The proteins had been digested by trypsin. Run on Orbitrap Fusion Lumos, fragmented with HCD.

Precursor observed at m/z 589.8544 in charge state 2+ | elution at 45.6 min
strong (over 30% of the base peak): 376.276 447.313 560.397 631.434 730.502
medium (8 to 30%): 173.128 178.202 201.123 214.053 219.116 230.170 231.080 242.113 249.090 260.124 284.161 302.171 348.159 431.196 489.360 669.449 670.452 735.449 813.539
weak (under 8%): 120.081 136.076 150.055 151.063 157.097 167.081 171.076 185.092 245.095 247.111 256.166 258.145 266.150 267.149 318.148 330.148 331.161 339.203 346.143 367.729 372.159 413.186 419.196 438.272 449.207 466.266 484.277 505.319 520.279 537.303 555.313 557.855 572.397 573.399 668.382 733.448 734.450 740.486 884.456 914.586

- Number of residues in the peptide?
  It contains 9 residues.

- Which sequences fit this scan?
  {"SLTM(ox)VALAK(tmt)": 0.99}

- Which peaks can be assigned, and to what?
  173.13 is a2; 201.12 is b2; 219.12 is int(M(ox)V-CO); 230.17 is intact tag; 231.08 is int(TM(ox)-H2O); 247.11 is int(M(ox)V); 249.09 is int(TM(ox)); 256.17 is int(ALA); 284.16 is b3-H2O; 302.17 is b3; 318.15 is int(M(ox)VA); 330.15 is int(TM(ox)V-H2O); 348.16 is int(TM(ox)V); 376.28 is y1; 419.20 is int(TM(ox)VA); 431.20 is b4-H2O; 447.31 is y2; 449.21 is b4; 484.28 is b5-CH4SO; 555.31 is b6-CH4SO; 557.86 is parent-CH4SO^2+; 560.40 is y3; 631.43 is y4; 730.50 is y5; 813.54 is y6-CH4SO; 914.59 is y7-CH4SO

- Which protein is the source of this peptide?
  Serine beta-lactamase-like protein LACTB, mitochondrial (Lactb, Q9EP89), residues 166 to 174.

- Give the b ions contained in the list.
  b2, b3 and b4.